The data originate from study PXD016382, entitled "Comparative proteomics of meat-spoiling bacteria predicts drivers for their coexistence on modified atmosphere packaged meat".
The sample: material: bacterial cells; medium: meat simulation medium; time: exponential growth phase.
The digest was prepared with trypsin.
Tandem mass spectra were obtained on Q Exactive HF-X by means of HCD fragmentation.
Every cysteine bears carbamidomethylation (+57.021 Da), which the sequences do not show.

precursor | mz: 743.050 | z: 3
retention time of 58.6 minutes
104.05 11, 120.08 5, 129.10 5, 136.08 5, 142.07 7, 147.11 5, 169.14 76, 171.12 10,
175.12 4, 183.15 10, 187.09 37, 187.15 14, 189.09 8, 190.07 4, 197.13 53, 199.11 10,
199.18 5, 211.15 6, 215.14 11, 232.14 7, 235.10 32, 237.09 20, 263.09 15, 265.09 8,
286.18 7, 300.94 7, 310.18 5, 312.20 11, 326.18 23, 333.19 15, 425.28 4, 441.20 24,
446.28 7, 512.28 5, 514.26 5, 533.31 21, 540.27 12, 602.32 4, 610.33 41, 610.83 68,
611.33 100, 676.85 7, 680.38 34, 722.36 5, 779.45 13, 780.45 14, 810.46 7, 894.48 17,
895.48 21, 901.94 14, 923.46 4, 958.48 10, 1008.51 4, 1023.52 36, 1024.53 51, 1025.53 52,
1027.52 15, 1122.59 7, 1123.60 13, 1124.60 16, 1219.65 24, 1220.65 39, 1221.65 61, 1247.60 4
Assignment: TPILGLDVW(diox)EHAYYLNYK
Assignment confidence: 0.30
Observed mass: 2226.128 Da
Peak identities: y14++ at 901.94, b3+ at 312.20, y15++ at 958.48, a2+ at 171.12, b2+ at 199.11, y1+ at 147.11, y2+ at 310.18, y1-H2O+ at 129.10, imm. Y at 136.08, b4+ at 425.28